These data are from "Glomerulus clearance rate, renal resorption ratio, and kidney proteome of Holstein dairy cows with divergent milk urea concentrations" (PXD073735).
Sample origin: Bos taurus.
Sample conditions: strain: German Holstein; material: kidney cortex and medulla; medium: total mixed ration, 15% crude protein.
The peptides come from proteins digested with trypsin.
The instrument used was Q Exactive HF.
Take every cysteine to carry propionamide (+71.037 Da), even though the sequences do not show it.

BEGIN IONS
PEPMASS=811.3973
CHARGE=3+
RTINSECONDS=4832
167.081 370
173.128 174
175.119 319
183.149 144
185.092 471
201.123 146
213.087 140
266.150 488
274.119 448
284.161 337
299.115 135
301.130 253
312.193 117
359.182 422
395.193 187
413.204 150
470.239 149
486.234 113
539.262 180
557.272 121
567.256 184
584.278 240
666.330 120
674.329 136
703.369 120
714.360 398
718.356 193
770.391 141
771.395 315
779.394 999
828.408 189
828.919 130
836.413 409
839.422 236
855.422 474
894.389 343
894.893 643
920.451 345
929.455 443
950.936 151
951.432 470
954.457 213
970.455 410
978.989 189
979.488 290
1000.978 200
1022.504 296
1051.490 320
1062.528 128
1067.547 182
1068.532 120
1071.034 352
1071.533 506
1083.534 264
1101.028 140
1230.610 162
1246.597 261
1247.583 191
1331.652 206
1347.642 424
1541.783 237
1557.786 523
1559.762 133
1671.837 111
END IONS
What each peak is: 167.08 (int PS-H2O), 175.12 (y1), 185.09 (int PS), 266.15 (int PSV-H2O), 274.12 (b3-H2O), 284.16 (int PSV), 301.13 (int WN), 312.19 (int PIT), 359.18 (y2-H2O), 470.24 (int PSVW), 557.27 (b6-H2O), 674.33 (y10^2), 703.37 (int PITYLD), 714.36 (y17^3), 718.36 (y5), 770.39 (y12-H2O^2), 779.39 (y12^2), 836.41 (y13^2), 855.42 (y6), 920.45 (y14-H2O^2), 929.46 (y14^2), 970.46 (y7), 978.99 (y15^2), 979.49 (y15^2 M+1), 1022.50 (y16^2), 1071.03 (y17^2), 1071.53 (y17^2 M+1), 1083.53 (y8), 1246.60 (y9), 1331.65 (b12-H2O), 1347.64 (y10), 1557.79 (y12), 1559.76 (b14-H2O), 1671.84 (y13)
First choice: GSFPSVWNPITYLDHNNLW[+15.9949]R
P(correct): 70%
Observed mass: 2431.170 Da